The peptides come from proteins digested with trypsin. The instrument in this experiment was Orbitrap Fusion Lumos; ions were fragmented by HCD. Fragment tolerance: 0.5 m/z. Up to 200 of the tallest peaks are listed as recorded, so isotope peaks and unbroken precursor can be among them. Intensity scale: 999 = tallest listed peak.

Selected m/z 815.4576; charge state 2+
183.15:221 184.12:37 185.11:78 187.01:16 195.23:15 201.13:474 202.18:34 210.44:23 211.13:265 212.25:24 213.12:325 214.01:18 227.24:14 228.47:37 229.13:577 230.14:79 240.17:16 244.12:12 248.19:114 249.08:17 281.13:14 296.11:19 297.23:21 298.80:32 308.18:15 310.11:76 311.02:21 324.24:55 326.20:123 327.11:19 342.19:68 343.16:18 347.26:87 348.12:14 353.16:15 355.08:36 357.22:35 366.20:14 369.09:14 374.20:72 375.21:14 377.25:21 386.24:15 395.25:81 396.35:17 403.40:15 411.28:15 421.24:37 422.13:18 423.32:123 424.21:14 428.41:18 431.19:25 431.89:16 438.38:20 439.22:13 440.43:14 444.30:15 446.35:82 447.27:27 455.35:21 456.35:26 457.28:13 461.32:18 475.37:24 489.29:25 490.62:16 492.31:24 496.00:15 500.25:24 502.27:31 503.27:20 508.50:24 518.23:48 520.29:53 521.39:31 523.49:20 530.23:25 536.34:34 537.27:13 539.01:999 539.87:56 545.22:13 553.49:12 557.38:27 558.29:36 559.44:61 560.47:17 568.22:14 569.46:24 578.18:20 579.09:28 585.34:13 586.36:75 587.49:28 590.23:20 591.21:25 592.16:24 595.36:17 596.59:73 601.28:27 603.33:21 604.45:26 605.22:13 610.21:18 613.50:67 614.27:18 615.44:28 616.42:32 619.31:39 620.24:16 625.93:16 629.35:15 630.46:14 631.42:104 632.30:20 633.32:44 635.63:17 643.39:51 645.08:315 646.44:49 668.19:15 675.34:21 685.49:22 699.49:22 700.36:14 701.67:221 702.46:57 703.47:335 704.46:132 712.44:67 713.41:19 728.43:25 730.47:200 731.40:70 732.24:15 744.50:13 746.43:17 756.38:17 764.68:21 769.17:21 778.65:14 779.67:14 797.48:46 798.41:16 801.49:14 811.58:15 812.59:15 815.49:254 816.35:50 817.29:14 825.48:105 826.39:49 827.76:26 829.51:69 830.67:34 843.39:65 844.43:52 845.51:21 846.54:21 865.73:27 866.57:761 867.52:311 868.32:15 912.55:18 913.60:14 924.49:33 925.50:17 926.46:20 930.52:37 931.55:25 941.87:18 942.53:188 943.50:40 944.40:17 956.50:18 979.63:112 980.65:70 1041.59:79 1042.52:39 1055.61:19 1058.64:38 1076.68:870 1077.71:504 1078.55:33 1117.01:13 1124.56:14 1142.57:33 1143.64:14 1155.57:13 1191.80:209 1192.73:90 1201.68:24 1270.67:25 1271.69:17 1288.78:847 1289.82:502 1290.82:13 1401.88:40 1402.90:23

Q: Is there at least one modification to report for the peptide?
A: No, there is none to report.

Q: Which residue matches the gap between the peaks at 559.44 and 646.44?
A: Peak-to-peak difference 87.00; matches serine (S), residue mass 87.03.

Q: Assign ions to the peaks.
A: 248.19 -> y2 +TK; 347.26 -> y3 +V; 446.35 -> y4 +V; 559.44 -> y5 +I; 646.44 -> y6 +S; 703.47 -> y7 +G; 866.57 -> y8 +Y; 979.63 -> y9 +I; 1076.68 -> y10 +P; 539.01 -> y10(2+); 1191.80 -> y11 +D; 1288.78 -> y12 +P; 645.08 -> y12(2+); 1401.88 -> y13 +L; 701.67 -> y13(2+); 229.13 -> b2 +EV; 342.19 -> b3 +L; 685.49 -> y7-H2O; 1058.64 -> y10-H2O; 211.13 -> b2-H2O; 324.24 -> b3-H2O; 421.24 -> b4-H2O; 536.34 -> b5-H2O; 633.32 -> b6-H2O; 201.13 -> a2; 447.27 -> y4+i; 537.27 -> b5-H2O+i; 560.47 -> y5+i; 704.46 -> y7+i; 867.52 -> y8+i; 980.65 -> y9+i; 1077.71 -> y10+i; 1192.73 -> y11+i; 1289.82 -> y12+i; 1402.90 -> y13+i

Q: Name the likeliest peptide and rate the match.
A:
1. EVLPDPIYGSIVVTK (confidence 99%)

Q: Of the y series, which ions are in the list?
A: y2, y3, y4, y5, y6, y7, y8, y9, y10, y11, y12 and y13.